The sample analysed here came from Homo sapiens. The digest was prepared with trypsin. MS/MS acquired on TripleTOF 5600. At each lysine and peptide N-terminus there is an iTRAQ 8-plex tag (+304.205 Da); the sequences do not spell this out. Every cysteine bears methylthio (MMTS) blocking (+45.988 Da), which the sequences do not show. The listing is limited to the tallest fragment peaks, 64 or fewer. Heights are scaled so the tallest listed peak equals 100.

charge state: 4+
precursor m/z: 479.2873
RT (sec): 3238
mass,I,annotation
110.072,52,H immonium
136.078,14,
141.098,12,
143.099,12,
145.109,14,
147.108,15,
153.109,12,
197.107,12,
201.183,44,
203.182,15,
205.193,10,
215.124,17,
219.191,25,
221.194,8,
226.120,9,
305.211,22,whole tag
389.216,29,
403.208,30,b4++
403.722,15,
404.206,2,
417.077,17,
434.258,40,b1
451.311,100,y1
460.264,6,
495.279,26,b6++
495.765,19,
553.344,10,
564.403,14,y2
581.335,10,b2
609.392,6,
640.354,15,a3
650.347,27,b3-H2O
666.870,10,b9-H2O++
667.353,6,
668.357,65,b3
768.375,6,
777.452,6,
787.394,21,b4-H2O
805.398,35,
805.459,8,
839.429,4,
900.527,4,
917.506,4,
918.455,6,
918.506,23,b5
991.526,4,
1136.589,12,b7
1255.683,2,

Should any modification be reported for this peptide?
No modification to report.

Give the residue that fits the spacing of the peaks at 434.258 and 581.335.
Observed 147.077, residue mass 147.068, matched to phenylalanine (F).

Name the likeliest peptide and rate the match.
EFSHIAFLTIK
Estimated probability: 0.99
Also possible: none found

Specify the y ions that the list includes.
y1 and y2.